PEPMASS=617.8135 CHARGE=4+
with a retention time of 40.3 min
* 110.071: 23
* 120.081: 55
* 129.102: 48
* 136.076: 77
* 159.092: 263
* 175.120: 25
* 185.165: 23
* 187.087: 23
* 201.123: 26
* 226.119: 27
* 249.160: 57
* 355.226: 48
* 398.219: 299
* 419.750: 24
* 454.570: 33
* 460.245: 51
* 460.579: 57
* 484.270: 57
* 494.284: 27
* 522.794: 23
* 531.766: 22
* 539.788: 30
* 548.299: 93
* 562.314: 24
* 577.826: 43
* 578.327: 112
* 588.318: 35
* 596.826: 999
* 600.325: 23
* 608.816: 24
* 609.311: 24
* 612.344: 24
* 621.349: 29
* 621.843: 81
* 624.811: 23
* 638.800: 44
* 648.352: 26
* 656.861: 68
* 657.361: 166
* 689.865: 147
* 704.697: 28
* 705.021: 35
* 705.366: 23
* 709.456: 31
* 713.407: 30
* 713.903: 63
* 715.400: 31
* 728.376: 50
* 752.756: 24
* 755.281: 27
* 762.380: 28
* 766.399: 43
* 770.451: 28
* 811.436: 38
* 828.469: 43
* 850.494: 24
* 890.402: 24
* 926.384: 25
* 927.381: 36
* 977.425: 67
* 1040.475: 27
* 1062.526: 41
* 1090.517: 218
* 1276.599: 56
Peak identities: 596.826 (y10²⁺), 398.219 (y10³⁺), 159.092 (imm W), 1090.517 (b10), 689.865 (y11²⁺), 548.299 (y9²⁺), 977.425 (b9), 460.579 (y11³⁺ iso1), 484.270 (y8²⁺), 1276.599 (b11), 120.081 (imm F), 460.245 (y11³⁺), 728.376 (y18³⁺), 355.226 (y6²⁺), 638.800 (b11²⁺), 1062.526 (a10), 588.318 (y10-NH3²⁺), 709.456 (y6), 539.788 (y9-NH3²⁺), 704.697 (y17³⁺), 226.119 (int(PQ)), 201.123 (int(SI)), 175.120 (y1), 419.750 (y7²⁺), 890.402 (b8)
Proposed peptides:
1. GDLAFRDDSIWPQEEPAIRPR: 99%
PTMs: none | Formula: C109H166N32O34 | Matched intensity: 64% | Cleavages seen: 11 of 20 | Observed mass: 2467.225 Da

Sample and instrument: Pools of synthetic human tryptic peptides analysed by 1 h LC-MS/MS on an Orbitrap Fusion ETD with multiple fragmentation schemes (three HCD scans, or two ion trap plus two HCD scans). These are HCD spectra. The peptides are synthetic standards.